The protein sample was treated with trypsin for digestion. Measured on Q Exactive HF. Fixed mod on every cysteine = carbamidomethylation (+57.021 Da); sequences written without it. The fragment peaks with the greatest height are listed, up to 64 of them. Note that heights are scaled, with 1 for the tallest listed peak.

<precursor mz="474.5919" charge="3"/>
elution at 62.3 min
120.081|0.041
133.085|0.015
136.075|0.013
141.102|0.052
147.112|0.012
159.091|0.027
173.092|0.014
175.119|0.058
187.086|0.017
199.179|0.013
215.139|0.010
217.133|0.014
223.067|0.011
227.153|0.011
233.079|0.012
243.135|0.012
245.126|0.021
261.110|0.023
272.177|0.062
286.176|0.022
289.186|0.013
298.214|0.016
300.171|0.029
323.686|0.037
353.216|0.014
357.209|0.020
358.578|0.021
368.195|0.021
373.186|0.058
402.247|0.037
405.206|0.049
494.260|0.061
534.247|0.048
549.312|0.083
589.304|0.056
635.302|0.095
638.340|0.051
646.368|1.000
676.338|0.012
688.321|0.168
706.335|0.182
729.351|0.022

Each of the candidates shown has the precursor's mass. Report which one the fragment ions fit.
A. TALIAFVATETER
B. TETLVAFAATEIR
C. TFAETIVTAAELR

Candidate A, TALIAFVATETER.

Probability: 99%
Fragment annotation: 175.119 [y1], 405.206 [y3], 534.247 [y4], 635.302 [y5], 706.335 [y6], 173.092 [b2], 286.176 [b3], 688.321 [y6-H2O], 298.214 [internal ALI], 120.081 [immonium F]